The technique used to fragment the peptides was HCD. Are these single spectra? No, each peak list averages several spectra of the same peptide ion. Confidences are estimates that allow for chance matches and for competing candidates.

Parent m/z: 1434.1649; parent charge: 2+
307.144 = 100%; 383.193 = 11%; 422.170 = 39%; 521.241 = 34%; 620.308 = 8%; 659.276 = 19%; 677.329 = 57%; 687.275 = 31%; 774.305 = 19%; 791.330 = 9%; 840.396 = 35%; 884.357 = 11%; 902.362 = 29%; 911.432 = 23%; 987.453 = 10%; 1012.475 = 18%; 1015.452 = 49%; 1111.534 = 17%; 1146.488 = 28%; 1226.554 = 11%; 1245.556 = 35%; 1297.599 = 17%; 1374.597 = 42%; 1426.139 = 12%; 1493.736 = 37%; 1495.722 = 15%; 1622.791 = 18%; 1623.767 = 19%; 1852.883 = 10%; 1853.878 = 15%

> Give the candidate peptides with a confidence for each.
FDETGHSQIMVEPVADVTAYGVVDC(+57.02)K (near certain)

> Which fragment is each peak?
y2	307.144
int. PVAD	383.193
y3	422.170
y4	521.241
y5	620.308
a6	659.276
y6	677.329
b6	687.275
b7	774.305
y7	840.396
b8-H2O	884.357
b8	902.362
y8	911.432
a9	987.453
y9	1012.475
b9	1015.452
y10	1111.534
b10	1146.488
b11	1245.556
y12	1297.599
b12	1374.597
y14	1493.736
y15	1622.791
b15-H2O	1623.767
y17	1852.883
y17 13C	1853.878

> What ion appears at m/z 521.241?
At m/z 521.241: y4, corresponding to the last 4 residues (VDCK), charge 1+.

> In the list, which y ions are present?
y2, y3, y4, y5, y6, y7, y8, y9, y10, y12, y14, y15 and y17.

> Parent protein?
UTP--glucose-1-phosphate uridylyltransferase (galU, P0AEP3), residues 159 to 184.